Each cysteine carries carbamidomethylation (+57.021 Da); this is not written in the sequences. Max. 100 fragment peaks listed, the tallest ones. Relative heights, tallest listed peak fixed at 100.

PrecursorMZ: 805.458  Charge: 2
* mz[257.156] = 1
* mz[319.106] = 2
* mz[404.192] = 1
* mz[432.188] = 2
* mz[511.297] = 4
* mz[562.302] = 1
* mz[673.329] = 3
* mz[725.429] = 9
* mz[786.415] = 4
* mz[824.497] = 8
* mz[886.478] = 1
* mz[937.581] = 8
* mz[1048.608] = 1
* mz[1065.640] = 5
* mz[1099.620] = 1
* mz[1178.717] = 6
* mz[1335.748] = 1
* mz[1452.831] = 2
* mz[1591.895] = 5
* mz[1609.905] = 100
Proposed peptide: ASCILQLVK(+86.04)HVQK - 90%
Cleavages seen: 8 of 12
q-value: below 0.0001
Protein: AP-3 complex subunit delta-1 (Ap3d1, O54774)
Position in protein: 572-584
Annotation: 319.106 -> b3, 432.188 -> b4, 511.297 -> y4, 673.329 -> b6, 725.429 -> y5, 786.415 -> b7, 824.497 -> y6, 937.581 -> y7, 1048.608 -> y8-NH3, 1065.640 -> y8, 1099.620 -> b9, 1178.717 -> y9, 1335.748 -> b11, 1609.905 -> precursor

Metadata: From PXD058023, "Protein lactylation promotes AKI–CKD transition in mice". The material is from Mus musculus. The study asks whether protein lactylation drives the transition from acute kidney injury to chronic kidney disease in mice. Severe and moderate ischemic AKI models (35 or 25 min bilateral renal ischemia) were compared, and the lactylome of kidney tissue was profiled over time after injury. Experimental condition: material: kidney. Protein digestion was performed with trypsin. Spectrometer: timsTOF Pro. Fragment m/z values are singly charged equivalents where a charge could be assigned, and as recorded otherwise.